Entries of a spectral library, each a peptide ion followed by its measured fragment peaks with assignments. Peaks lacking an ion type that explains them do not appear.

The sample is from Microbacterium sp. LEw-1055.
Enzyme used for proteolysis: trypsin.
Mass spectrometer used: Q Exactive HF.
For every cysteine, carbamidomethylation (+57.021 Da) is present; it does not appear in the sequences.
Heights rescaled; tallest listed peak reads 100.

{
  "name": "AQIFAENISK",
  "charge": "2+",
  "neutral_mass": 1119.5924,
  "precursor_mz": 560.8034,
  "mzs": [84.045, 84.081, 86.097, 102.056, 120.081, 129.102, 172.108, 183.076, 200.103, 201.124, 219.113, 234.145, 244.092, 315.128, 461.271, 661.351, 808.421],
  "intensities": [4, 6, 33, 5, 27, 16, 6, 46, 100, 24, 5, 13, 4, 5, 7, 15, 13],
  "label": ["imm E-H2O", "imm K-NH3", "imm L/I", "imm E", "imm F", "y1-H2O", "a2", "b2-NH3", "b2", "internal IS", "internal FA", "y2", "internal EN", "internal AEN", "y4", "y6", "y7"]
}
Certainty: confident

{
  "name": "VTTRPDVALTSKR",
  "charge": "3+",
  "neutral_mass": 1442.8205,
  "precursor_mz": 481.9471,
  "mzs": [112.088, 158.093, 173.128, 175.119, 201.123, 390.244, 491.292, 604.375, 670.355, 672.879, 675.411, 769.416, 840.455],
  "intensities": [6, 9, 11, 100, 10, 17, 41, 27, 35, 6, 8, 10, 24],
  "label": ["imm R-NH3", "y1-NH3", "a2", "y1", "b2", "y3", "y4", "y5", "b6", "y12(2+)", "y6", "b7", "b8"]
}
Certainty: confident